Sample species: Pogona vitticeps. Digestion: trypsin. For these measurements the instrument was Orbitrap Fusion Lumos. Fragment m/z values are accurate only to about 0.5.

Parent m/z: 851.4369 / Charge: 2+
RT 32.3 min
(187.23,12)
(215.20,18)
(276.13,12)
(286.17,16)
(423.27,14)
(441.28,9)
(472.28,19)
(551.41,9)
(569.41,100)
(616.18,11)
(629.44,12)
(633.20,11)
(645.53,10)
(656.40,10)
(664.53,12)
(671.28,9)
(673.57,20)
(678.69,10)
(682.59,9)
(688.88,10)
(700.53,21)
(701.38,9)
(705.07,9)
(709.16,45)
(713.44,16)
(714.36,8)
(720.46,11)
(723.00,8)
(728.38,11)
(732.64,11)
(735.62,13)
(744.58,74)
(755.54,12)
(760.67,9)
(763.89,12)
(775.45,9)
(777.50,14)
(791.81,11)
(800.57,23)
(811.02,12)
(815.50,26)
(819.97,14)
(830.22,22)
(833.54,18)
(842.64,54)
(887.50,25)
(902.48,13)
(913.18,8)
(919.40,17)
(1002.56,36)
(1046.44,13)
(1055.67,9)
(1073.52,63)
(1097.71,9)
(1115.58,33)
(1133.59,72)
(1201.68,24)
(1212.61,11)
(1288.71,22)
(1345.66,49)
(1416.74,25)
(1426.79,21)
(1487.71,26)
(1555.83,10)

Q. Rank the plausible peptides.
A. TLAAGSKADSSGSPPVEK - very high

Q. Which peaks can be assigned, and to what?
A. a2 at 187.23, b2 at 215.20, y2 at 276.13, b3 at 286.17, y4 at 472.28, y5-H2O at 551.41, y5 at 569.41, b7 at 629.44, y6 at 656.40, b15(2+) or y14-H2O(2+) at 664.53, y14(2+) at 673.57, b8 at 700.53, b8 13C at 701.38, y15(2+) at 709.16, y7 at 713.44, y7 13C at 714.36, y16(2+) at 744.58, y8 at 800.57, b9 at 815.50, parent-H2O(2+) at 842.64, y9 at 887.50, b10 at 902.48, y10 at 1002.56, b12 at 1046.44, y11 at 1073.52, b13-H2O at 1115.58, b13 at 1133.59, y12 at 1201.68, b14-H2O at 1212.61, y13 at 1288.71, y14 at 1345.66, y15 at 1416.74, b16 at 1426.79, y16 at 1487.71, b17 at 1555.83